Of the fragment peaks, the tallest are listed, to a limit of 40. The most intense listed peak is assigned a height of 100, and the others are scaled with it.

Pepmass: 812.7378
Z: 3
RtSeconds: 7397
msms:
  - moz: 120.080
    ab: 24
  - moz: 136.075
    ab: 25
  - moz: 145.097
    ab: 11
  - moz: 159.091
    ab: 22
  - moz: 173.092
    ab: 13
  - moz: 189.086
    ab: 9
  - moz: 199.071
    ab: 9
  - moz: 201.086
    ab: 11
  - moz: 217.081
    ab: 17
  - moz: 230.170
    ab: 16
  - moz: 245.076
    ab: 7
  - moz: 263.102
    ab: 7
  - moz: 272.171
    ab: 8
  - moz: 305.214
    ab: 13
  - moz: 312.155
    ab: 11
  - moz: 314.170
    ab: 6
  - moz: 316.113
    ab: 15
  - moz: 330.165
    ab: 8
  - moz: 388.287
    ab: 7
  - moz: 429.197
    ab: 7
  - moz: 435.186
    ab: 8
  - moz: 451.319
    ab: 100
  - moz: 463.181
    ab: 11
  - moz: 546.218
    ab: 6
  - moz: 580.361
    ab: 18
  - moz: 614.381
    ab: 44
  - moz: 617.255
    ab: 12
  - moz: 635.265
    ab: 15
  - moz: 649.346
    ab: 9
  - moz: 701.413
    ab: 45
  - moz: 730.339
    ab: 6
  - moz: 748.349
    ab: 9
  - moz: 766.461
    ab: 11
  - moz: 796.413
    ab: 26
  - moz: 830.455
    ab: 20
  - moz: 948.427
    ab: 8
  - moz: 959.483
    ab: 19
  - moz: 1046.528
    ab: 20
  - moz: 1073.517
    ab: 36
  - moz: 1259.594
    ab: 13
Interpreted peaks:
m/z 451.319: y1 +K(tmtpro)
m/z 614.381: y2 +Y
m/z 701.413: y3 +S
m/z 830.455: y4 +E
m/z 1046.528: y6 +SE
m/z 173.092: b2 +TA
m/z 435.186: b4 +FD
m/z 635.265: b6 +EA
m/z 748.349: b7 +I
m/z 948.427: b9 +AE
m/z 546.218: b5-H2O
m/z 617.255: b6-H2O
m/z 730.339: b7-H2O
m/z 145.097: a2
m/z 189.086: int(DT-CO)
m/z 199.071: int(DT-H2O)
m/z 201.086: int(EA)
m/z 217.081: int(DT)
m/z 245.076: int(DE)
m/z 263.102: int(FD)
m/z 312.155: int(LDT-H2O)
m/z 314.170: int(EAI)
m/z 316.113: int(DEA)
m/z 330.165: int(LDT)
m/z 429.197: int(DEAI)
m/z 463.181: int(AFDE)
m/z 120.080: imm(F)
m/z 136.075: imm(Y)
m/z 305.214: whole tag
ID: TAFDEAIAELDTLSEESYK(tmtpro)
Estimated probability: 0.99
Molecular formula: C101[13C]7H167N21[15N]2O40
Theoretical neutral mass: 2435.1916 Da
Precursor error: -0.0 ppm
Matched intensity: 73%
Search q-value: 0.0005
Taxon: Mus musculus

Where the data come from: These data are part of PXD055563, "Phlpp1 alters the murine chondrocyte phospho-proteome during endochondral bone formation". The sample comes from Mus musculus. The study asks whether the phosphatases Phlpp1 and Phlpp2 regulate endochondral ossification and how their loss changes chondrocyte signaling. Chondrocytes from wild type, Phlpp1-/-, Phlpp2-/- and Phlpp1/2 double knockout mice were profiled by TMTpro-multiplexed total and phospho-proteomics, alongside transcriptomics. Sample conditions: material: chondrocytes; extract: total protein (unenriched); fraction: 11. Protein cleavage by trypsin. MS/MS acquired on Orbitrap Fusion Lumos.